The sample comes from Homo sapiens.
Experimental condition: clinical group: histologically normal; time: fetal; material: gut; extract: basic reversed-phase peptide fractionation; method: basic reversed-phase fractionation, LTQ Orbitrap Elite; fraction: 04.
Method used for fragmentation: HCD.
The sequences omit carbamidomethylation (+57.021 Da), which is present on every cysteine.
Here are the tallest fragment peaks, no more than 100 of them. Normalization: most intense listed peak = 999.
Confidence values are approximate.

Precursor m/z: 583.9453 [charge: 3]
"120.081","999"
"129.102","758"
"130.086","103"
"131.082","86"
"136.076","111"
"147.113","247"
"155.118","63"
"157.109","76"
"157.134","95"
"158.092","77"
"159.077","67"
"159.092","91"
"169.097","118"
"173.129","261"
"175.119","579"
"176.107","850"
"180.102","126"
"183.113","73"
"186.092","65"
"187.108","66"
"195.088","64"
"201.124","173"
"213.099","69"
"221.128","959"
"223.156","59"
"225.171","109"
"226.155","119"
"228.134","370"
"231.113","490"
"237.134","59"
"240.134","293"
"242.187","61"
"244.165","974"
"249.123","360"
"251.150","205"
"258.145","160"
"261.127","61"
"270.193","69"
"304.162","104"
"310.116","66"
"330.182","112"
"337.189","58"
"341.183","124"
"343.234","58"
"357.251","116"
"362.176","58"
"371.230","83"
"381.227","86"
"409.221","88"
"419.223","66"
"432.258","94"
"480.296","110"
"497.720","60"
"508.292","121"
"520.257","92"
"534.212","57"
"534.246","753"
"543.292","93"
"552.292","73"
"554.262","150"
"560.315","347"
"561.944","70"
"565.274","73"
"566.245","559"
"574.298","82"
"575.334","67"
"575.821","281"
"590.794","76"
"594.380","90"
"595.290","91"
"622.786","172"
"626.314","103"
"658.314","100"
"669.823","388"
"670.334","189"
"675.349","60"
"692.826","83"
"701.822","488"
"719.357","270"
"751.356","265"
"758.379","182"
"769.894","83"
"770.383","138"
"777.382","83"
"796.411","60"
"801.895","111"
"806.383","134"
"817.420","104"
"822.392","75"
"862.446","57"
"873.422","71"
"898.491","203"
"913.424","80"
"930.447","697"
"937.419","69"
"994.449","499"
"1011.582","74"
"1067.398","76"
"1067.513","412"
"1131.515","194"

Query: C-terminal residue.
Arginine, R.

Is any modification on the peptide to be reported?
Yes, oxidation on M10.

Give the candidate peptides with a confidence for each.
{"FTVSALHGDM[+15.9949]DQKER": "99%"}

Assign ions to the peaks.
{"imm. F": 120.081, "y1-H2O": 157.109, "y1-NH3": 158.092, "y1": 175.119, "a2": 221.128, "b2-H2O": 231.113, "internal-VSA-H2O": 240.134, "b2": 249.123, "internal-VSA": 258.145, "y2": 304.162, "internal-HGD": 310.116, "b3-H2O": 330.182, "internal-VSAL": 371.230, "internal-SALH": 409.221, "y3": 432.258, "y8^2": 497.720, "y9-CH4SO^2": 534.246, "y4-NH3": 543.292, "y4": 560.315, "y9^2": 566.245, "y10-CH4SO^2": 590.794, "y10^2": 622.786, "y11-CH4SO^2": 626.314, "y11^2": 658.314, "y12-CH4SO^2": 669.823, "y5": 675.349, "y12-H2O^2": 692.826, "y12^2": 701.822, "y13-CH4SO^2": 719.357, "y13^2": 751.356, "y6-CH4SO": 758.379, "y14^2": 801.895, "y6": 822.392, "y7": 937.419}